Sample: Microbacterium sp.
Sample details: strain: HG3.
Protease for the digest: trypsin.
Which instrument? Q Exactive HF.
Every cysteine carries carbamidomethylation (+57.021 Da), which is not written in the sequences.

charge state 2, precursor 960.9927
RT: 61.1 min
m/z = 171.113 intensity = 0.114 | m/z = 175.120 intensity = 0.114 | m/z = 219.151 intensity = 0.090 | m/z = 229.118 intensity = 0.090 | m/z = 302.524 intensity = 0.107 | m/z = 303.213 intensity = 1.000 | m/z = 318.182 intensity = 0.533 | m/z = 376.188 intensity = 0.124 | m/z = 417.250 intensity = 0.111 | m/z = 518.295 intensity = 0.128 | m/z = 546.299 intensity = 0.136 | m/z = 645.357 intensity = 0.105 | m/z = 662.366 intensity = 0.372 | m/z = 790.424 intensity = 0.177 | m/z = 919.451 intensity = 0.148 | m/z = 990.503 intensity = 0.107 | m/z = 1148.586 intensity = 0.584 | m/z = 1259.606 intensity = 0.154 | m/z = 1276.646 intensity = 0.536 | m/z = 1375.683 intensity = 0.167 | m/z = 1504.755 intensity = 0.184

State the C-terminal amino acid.
That is arginine (R).

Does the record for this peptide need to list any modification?
No, there is none to report.

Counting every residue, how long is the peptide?
18 amino acid residues.

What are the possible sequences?
- GLFVEVQGTAEGAPFDKR: almost certain, 99%

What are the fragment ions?
171.113: b2
175.120: y1
229.118: internal-VE
303.213: y2
318.182: b3
376.188: internal-FVE
417.250: b4
518.295: a5
546.299: b5
645.357: b6
662.366: y5
790.424: y7
919.451: y8
990.503: y9
1148.586: y11
1259.606: b13
1276.646: y12
1375.683: y13
1504.755: y14

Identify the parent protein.
Ribonuclease PH (rph, A0A2T7WT66, Microbacterium testaceum), residues 198 to 215; number of other genes with the same peptide: 1.

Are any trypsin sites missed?
Yes, 1; the enzyme did not cut after K17.